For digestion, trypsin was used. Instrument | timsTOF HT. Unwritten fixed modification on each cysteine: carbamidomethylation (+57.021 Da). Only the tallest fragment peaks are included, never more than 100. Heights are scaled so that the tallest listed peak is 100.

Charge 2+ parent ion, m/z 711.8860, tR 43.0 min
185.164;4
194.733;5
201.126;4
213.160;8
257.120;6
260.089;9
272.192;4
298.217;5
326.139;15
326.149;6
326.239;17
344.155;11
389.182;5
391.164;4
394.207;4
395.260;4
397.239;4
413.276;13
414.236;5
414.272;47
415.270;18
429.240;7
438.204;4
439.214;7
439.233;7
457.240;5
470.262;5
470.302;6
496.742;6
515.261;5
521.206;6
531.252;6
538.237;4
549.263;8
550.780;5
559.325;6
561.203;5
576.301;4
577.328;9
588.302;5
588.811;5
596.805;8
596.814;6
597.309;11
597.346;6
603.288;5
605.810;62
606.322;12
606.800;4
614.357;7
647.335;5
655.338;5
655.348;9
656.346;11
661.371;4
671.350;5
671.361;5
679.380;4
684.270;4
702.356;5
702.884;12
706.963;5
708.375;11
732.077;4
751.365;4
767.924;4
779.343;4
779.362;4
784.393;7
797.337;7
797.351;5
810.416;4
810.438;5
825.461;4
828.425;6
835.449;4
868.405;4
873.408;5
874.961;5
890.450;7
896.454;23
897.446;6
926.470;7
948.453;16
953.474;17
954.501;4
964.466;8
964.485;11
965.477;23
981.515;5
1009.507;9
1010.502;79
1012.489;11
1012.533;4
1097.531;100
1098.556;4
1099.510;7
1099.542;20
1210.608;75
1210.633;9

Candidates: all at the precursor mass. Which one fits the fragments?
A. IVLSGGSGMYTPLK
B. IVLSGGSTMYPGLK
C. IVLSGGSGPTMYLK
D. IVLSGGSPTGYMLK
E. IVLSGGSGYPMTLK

B
Totals of matched b and y ions: 15 for A, 17 for B, 14 for C, 13 for D and 14 for E.

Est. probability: 0.99
What each peak is: a2 (185.164), b2 (213.160), b3 (326.239), b4-18 (395.260), y4-17 (397.239), b4 (413.276), y4 (414.272), b5 (470.302), y10-18(2+) (496.742), y11(2+) (549.263), y5 (577.328), y12-18(2+) (596.805), y12-17(2+) (597.309), y12(2+) (605.810), b7 (614.357), y13(2+) (655.348), precursor-18(2+) (702.884), y6 (708.375), b9-18 (828.425), y8 (896.454), y9 (953.474), b10 (1009.507), y10 (1010.502), y11 (1097.531), y12 (1210.608)